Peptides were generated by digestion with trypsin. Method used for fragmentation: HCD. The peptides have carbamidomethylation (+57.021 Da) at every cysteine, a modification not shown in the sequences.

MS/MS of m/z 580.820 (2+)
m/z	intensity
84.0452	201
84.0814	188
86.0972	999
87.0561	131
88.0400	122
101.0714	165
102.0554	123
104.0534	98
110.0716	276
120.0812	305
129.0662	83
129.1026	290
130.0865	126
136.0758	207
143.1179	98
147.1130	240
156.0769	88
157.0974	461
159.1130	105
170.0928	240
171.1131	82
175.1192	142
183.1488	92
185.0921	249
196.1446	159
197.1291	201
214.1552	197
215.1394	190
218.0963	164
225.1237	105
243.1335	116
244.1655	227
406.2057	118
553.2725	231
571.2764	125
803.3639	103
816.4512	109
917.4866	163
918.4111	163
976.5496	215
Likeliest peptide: SPPGIAAYGVTK
Confidence: 60%
Observed mass: 1159.625 Da
Annotation:
- 84.0814: immonium K-NH3
- 86.0972: immonium L/I
- 129.1026: y1-H2O
- 130.0865: y1-NH3
- 136.0758: immonium Y
- 147.1130: y1
- 157.0974: a2
- 185.0921: b2
- 976.5496: y10